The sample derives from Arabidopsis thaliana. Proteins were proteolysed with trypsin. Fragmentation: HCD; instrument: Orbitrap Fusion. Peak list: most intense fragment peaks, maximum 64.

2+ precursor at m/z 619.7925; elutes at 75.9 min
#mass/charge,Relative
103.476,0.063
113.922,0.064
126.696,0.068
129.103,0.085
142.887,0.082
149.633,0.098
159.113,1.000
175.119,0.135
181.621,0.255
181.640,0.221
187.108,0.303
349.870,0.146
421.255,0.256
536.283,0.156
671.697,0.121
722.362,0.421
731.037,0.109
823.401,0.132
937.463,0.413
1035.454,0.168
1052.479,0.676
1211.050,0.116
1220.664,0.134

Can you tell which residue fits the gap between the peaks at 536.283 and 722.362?
Spacing 186.079 -> tryptophan (W), residue mass 186.079.

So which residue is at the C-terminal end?
That is arginine (R).

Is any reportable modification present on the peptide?
The answer is no.

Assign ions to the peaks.
a2 (159.113); y1 (175.119); b2 (187.108); y3 (421.255); y4 (536.283); y5 (722.362); y8-NH3 (1035.454); y8 (1052.479)

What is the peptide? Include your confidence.
SVDNTWDFVR (0.99)

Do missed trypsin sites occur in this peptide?
Zero.